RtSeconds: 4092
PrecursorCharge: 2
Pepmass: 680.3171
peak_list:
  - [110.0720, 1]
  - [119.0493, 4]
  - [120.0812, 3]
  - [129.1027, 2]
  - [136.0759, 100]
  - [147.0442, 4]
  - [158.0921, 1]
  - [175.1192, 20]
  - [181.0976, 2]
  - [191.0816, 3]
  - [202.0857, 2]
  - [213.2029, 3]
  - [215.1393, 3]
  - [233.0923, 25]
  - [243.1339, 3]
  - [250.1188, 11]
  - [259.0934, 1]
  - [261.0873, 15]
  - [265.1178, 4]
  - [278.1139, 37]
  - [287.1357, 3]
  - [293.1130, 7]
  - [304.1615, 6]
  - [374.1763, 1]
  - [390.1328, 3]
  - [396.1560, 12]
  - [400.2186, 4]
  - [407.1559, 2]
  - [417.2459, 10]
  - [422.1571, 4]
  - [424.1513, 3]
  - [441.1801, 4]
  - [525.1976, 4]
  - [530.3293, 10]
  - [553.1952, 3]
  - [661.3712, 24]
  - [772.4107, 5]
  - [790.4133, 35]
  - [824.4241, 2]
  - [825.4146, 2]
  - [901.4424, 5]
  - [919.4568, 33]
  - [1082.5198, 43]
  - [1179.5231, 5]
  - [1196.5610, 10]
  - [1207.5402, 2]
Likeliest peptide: YNYEEMLLER
Confidence: 99%
Mods: none
Elemental formula: C60H90N14O20S
Precursor error: +1.5 ppm
Matched intensity: 83%
Backbone bonds with an ion: 9 of 9
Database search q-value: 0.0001
Measured neutral mass: 1358.620 Da
Order not shown by the fragments: none
Fragment matches:
136.08,Y immonium
158.09,y1-NH3
175.12,y1
215.14,internal LE-CO
243.13,internal LE
250.12,a2
259.09,internal EE
261.09,b2-NH3
265.12,internal YE-CO
278.11,b2
287.14,y2-NH3
293.11,internal YE
304.16,y2
374.18,internal EML
390.13,internal EEM
400.22,y3-NH3
407.16,internal NYE
417.25,y3
422.16,internal YEE
424.15,b3-NH3
441.18,b3
530.33,y4
553.20,b4-NH3
661.37,y5
790.41,y6
901.44,y7-H2O
919.46,y7
1082.52,y8
1196.56,y9

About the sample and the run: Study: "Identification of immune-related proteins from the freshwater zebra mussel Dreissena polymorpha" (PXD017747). Sampled organism(s): Dreissena polymorpha. The protease used was trypsin. Instrument | Q Exactive HF.